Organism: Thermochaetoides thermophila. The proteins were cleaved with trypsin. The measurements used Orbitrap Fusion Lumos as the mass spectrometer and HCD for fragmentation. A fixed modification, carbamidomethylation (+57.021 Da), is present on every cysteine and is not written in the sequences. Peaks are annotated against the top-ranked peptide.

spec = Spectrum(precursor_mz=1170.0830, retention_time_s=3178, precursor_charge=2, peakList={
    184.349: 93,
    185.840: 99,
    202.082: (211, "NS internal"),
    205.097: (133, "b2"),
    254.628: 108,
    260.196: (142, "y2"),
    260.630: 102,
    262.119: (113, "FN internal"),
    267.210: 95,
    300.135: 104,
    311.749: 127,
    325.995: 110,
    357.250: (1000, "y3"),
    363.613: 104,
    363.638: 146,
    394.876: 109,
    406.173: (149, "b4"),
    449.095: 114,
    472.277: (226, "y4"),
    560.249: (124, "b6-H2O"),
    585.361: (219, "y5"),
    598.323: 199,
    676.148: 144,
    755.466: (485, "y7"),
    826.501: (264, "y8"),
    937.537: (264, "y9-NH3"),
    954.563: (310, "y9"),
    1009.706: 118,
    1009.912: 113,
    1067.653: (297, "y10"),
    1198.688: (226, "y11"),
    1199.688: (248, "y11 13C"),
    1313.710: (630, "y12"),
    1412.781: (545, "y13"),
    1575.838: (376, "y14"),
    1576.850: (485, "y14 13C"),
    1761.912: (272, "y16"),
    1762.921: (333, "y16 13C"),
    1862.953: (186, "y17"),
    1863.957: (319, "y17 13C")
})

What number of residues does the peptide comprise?
22 amino acid residues.

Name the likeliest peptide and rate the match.
GFNSATGEYVDMIQAGILDPLK (prob. 99%)

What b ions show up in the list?
b2 and b4.

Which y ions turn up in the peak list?
y2, y3, y4, y5, y7, y8, y9, y10, y11, y12, y13, y14, y16 and y17.

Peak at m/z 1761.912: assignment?
Peak m/z 1761.912 -> y16: the last 16 residues (GEYVDMIQAGILDPLK), charge 1+.